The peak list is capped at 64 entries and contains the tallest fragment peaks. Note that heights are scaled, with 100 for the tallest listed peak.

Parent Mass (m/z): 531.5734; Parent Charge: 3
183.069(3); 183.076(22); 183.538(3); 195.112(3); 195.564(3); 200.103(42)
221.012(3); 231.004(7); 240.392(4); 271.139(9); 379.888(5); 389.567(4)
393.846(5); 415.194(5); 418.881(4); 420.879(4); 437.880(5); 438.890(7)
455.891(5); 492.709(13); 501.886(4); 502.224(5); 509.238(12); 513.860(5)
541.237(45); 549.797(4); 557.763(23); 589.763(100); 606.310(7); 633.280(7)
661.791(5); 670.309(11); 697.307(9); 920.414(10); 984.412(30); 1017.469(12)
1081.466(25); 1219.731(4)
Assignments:
y5: 670.309
y8 +PGC(+57.02): 984.412
y8++: 492.709
y9 +P: 1081.466
y9++: 541.237
y10++ +P: 589.763
y11++ +S: 633.280
y12++ +G: 661.791
y13++ +A: 697.307
b2 +AQ: 200.103
b3 +A: 271.139
b5 +GS: 415.194
y5-CH4SO: 606.310
y8-CH4SO: 920.414
y9-CH4SO: 1017.469
y9-CH4SO++: 509.238
y10-CH4SO++: 557.763
b2-NH3: 183.076
PP internal: 195.112
What it could be:
- AQAGSPPPGC(+57.02)PM(+15.99)HNR (prob. 99%)
Chemical formula: C64H101N23O21S2
Theoretical neutral mass: 1591.6984 Da
Cleavages seen: 7 of 14
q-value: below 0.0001
Protein: Holocytochrome c-type synthase (CTHT_0046440, G0S9M6)

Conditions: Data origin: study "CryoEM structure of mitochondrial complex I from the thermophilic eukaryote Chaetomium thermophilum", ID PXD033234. Sample: Thermochaetoides thermophila. Mitochondrial complex I was purified from the thermophilic fungus Chaetomium thermophilum for a cryo-EM structure study. A single proteomic run checks the protein composition of the purified complex. Conditions of this sample: material: purified mitochondrial complex I. The proteins underwent trypsin digestion. Measured on Orbitrap Fusion Lumos (HCD).